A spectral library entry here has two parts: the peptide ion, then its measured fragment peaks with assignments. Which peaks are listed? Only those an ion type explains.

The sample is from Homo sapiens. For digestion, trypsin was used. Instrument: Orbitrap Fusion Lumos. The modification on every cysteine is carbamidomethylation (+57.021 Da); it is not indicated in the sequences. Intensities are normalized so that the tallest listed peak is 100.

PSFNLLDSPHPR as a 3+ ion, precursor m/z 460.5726
120.080  31.5 = imm. F
157.096  25.6 = a2
175.118  23.2 = y1
185.091  19.8 = b2
200.139  17.9 = internal-NL-CO
205.118  12.2 = y3^2
228.133  10.4 = internal-NL
253.644  20.6 = y4^2
262.118  22.8 = internal-FN
272.171  52.3 = y2
297.160  9.8 = y5^2
349.149  15.5 = internal-SFN
375.200  7.9 = internal-FNL
409.228  18.5 = y3
446.203  40.4 = b4
462.232  7.6 = internal-SFNL
506.282  51.8 = y4
531.292  16.2 = a5
559.288  30.1 = b5
593.314  70.1 = y5
690.331  9.7 = y6-H2O
708.341  100.0 = y6
787.395  7.5 = b7
821.424  51.0 = y7
934.510  21.5 = y8
1048.550  15.1 = y9
Match probability: 99%

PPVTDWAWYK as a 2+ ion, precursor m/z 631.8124
129.102  34.0 = y1-H2O
130.086  31.1 = y1-NH3
136.075  66.9 = imm. Y
147.113  57.2 = y1
159.091  70.6 = imm. W
169.133  71.2 = internal-PV-CO
195.113  11.2 = b2
197.128  31.5 = internal-PV
258.124  8.9 = internal-WA
292.166  10.2 = y2-H2O
294.181  30.1 = b3
298.177  9.1 = internal-PVT
310.176  73.3 = y2
395.230  16.5 = b4
403.162  10.9 = internal-TDW
413.203  20.6 = internal-PVTD
474.200  20.1 = internal-TDWA
496.256  37.1 = y3
510.256  46.3 = b5
567.292  20.3 = y4
574.282  9.8 = y9-H2O^2
583.288  41.4 = y9^2
668.338  10.1 = a6
670.320  24.5 = internal-PVTDWA
696.337  14.3 = b6
739.377  16.0 = a7
753.372  36.0 = y5
767.372  64.6 = b7
868.398  17.7 = y6
925.455  25.0 = a8
953.450  30.0 = b8
969.445  100.0 = y7
1068.513  43.1 = y8
1165.565  72.6 = y9
Match probability: 99%

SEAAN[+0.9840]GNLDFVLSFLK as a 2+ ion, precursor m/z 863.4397
147.112  9.3 = y1
189.086  41.6 = a2
217.081  94.6 = b2
260.194  16.1 = y2
270.108  12.2 = b3-H2O
288.119  100.0 = b3
400.182  13.9 = internal-N[+0.9840]GNL
494.297  51.3 = y4
607.382  37.8 = y5
706.440  16.2 = y6
853.512  27.4 = y7
968.538  49.2 = y8
1081.632  15.3 = y9
1195.662  25.5 = y10
1252.696  23.3 = y11
1367.712  78.0 = y12
1438.747  24.1 = y13
1509.766  20.6 = y14
Match probability: 99%

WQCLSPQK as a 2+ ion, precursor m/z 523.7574
101.071  3.4 = imm. Q
129.102  9.7 = y1-H2O
130.086  6.6 = y1-NH3
147.113  11.7 = y1
159.092  100.0 = imm. W
226.119  24.0 = internal-PQ
258.145  6.5 = y2-NH3
274.122  3.8 = internal-CL
275.172  5.9 = y2
287.151  4.6 = a2
298.119  32.7 = b2-NH3
315.145  20.0 = b2
354.214  5.6 = y3-H2O
355.199  4.6 = y3-NH3
361.155  8.0 = internal-CLS
372.225  82.9 = y3
421.714  8.9 = y7-H2O^2
441.246  4.5 = y4-H2O
459.257  35.0 = y4
475.176  7.3 = b3
515.246  5.9 = precursor-NH3^2
572.341  14.2 = y5
715.346  7.1 = y6-NH3
732.370  79.2 = y6
842.418  6.0 = y7-H2O
843.402  70.6 = y7-NH3
860.429  24.3 = y7
Match probability: 99%